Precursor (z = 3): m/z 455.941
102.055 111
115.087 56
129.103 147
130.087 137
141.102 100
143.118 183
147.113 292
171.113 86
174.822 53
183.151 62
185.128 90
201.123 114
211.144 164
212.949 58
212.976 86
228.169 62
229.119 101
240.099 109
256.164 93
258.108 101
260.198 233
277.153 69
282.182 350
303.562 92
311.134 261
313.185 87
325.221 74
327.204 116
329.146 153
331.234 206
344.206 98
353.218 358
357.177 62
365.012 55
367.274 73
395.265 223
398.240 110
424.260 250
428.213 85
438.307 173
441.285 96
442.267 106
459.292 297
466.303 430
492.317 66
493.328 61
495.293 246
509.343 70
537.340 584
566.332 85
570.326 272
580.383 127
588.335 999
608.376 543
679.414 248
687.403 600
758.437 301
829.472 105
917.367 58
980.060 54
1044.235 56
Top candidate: APLAIAAAVEQALK - near certain, 98%
Molecular formula: C62H108N16O18; Calculated monoisotopic mass: 1364.8028 Da; Intensity explained: 85%; Backbone bonds with an ion: 11 of 13; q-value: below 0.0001; From protein: Peroxisomal 2,4-dienoyl-CoA reductase [(3E)-enoyl-CoA-producing] (DECR2, Q3ZBW6); Residues: 89-102; Protein's organism: Bos taurus; Observed mass: 1364.801 Da
Assigned peaks:
102.055 111 imm(E)
115.087 56 ?
129.103 147 y1-H2O+
130.087 137 y1-NH3+
141.102 100 a2+
143.118 183 internal AV-CO
147.113 292 y1+
171.113 86 internal AV
174.822 53 ?
183.151 62 internal PL-CO
185.128 90 internal LA
201.123 114 internal VE-CO
211.144 164 internal PL
212.949 58 ?
212.976 86 ?
228.169 62 ?
229.119 101 internal VE
240.099 109 internal EQ-H2O
256.164 93 internal AIA
258.108 101 internal EQ
260.198 233 y2+
277.153 69 ?
282.182 350 b3+
303.562 92 ?
311.134 261 internal EQA-H2O
313.185 87 internal QAL
325.221 74 a4+
327.204 116 internal AIAA
329.146 153 internal EQA
331.234 206 y3+
344.206 98 y6++
353.218 358 b4+
357.177 62 internal VEQ
365.012 55 ?
367.274 73 ?
395.265 223 internal PLAI
398.240 110 ?
424.260 250 ?
428.213 85 internal AVEQ
438.307 173 a5+
441.285 96 y4-H2O+
442.267 106 y4-NH3+
459.292 297 y4+
466.303 430 b5+
492.317 66 ?
493.328 61 ?
495.293 246 ?
509.343 70 a6+
537.340 584 b6+
566.332 85 ?
570.326 272 y5-H2O+
580.383 127 a7+
588.335 999 y5+
608.376 543 b7+
679.414 248 b8+
687.403 600 y6+
758.437 301 y7+
829.472 105 y8+
917.367 58 ?
980.060 54 ?
1044.235 56 ?

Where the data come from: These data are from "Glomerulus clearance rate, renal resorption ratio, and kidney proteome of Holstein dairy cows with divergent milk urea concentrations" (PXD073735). Sample: Bos taurus. Experimental condition: strain: German Holstein; material: kidney cortex and medulla; medium: total mixed ration, 15% crude protein. The protease here was trypsin. Measured on Q Exactive HF.